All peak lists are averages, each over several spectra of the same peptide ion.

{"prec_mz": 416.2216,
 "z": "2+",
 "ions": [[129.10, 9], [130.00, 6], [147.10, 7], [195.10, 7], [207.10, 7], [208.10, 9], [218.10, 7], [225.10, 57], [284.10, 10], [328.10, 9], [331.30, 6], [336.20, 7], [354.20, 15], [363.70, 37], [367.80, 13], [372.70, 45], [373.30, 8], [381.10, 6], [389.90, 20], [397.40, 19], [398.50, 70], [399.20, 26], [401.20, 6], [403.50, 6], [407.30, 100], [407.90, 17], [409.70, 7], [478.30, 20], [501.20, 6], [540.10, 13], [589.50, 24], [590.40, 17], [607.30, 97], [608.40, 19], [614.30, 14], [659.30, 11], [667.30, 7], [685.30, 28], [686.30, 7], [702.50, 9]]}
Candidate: SHEFIAK
Reliability: 0.99
Modifications: none | Elemental formula: C38H58N10O11 | Theoretical neutral mass: 830.4287 Da | From protein: Sulfide:quinone oxidoreductase, mitochondrial (hmt2, O94284) | Residues: 304-310 | Species: Schizosaccharomyces pombe
Ion assignments:
129.10 y1-H2O+
147.10 y1+
207.10 b2-H2O+
208.10 b2-NH3+
218.10 y2+
225.10 b2+
331.30 y3+
336.20 b3-H2O+
354.20 b3+
363.70 y6-H2O++
372.70 y6++
407.30 precursor-H2O++
478.30 y4+
501.20 b4+
607.30 y5+
608.40 y5+ iso1
614.30 b5+
667.30 b6-H2O+
685.30 b6+
686.30 b6+ iso1

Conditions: The analysed material came from Schizosaccharomyces pombe. Fragment ions were generated by CID. Expect fragment mass errors of up to 0.5 m/z.